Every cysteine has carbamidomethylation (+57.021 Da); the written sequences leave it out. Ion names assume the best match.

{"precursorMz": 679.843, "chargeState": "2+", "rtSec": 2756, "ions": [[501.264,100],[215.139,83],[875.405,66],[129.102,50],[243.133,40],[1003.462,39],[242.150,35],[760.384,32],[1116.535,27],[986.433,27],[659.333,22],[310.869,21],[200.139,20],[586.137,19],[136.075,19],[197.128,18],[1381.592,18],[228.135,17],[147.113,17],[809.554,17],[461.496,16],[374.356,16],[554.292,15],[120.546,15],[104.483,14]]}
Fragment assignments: 129.102 is y1-H2O | 147.113 is y1 | 215.139 is a2 | 242.150 is int(LQ) | 243.133 is b2 | 501.264 is y4 | 554.292 is y5-H2O | 659.333 is y6 | 760.384 is y7 | 875.405 is y8 | 986.433 is y9-NH3 | 1003.462 is y9 | 1116.535 is y10
Leading candidate: EILQDTSAPQEK [99%]
Explained intensity: 73%
Source protein: Phosphorylated protein phosphatase (BATR1942_05675, A0ABN3Z7X7)
Location: 210-221

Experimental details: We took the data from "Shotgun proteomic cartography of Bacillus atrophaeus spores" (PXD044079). In terms of species, the sample is from Bacillus atrophaeus ATCC 9372. Experimental condition: strain: ATCC 9372; material: spores; extract: SDS-PAGE single band, trypsin digest. The proteins were cleaved with trypsin. Measurements were performed with Q Exactive HF as the instrument.